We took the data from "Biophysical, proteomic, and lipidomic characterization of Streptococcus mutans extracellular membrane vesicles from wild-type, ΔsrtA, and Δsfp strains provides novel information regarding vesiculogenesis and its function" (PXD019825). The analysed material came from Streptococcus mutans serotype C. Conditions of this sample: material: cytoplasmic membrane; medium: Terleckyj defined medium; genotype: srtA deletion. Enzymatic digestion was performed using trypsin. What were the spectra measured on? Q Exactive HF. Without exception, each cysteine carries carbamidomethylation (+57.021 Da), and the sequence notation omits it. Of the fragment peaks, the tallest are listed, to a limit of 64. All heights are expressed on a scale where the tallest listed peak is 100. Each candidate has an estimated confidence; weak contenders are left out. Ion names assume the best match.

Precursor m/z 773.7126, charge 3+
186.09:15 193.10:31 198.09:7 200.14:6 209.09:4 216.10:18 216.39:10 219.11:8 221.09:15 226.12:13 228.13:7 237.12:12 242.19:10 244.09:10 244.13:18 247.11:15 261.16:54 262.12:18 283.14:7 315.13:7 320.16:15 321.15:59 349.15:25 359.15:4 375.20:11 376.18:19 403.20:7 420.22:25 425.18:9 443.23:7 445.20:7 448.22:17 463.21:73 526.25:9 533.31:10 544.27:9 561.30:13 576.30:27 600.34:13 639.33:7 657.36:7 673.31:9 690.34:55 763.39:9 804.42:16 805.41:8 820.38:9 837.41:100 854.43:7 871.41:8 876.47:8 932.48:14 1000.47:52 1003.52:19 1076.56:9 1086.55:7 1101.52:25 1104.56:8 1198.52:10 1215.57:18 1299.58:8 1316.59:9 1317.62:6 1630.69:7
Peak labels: y2 (261.16), y3 (376.18), y4 (463.21), y5 (576.30), y6 (690.34), y7 (837.41), y8 (1000.47), y9 (1101.52), y10 (1215.57), b3 (186.09), b4 (349.15), b5 (448.22), b6 (561.30), b8 (804.42), b9 (932.48), b10 (1003.52), b11 (1104.56), y2-NH3 (244.13), y3-NH3 (359.15), y4-H2O (445.20), y6-NH3 (673.31), y7-NH3 (820.38), y11-NH3 (1299.58), b11-H2O (1086.55), b11-NH3²⁺ (544.27), a4 (321.15), a5 (420.22), a6 (533.31), GY-CO internal (193.10), TN-H2O internal (198.09), NI-CO internal (200.14), TN internal (216.10), GY internal (221.09), NI internal (228.13), LK internal (242.19), DQ internal (244.09), FN internal (262.12), DQA internal (315.13), GYV internal (320.16), FNI internal (375.20), YFN internal (425.18), KDQA internal (443.23)
Plausible peptides: {"GAGYVLKDQATNTYFNISDNK": "very high"}
Modified residues: none | Formula: C102H155N27O35 | Precursor mass error: -0.8 ppm | Share of listed intensity explained: 82% | Bonds covered: 16 of 20 | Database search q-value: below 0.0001 | Protein's organism: Streptococcus mutans | Observed mass: 2318.116 Da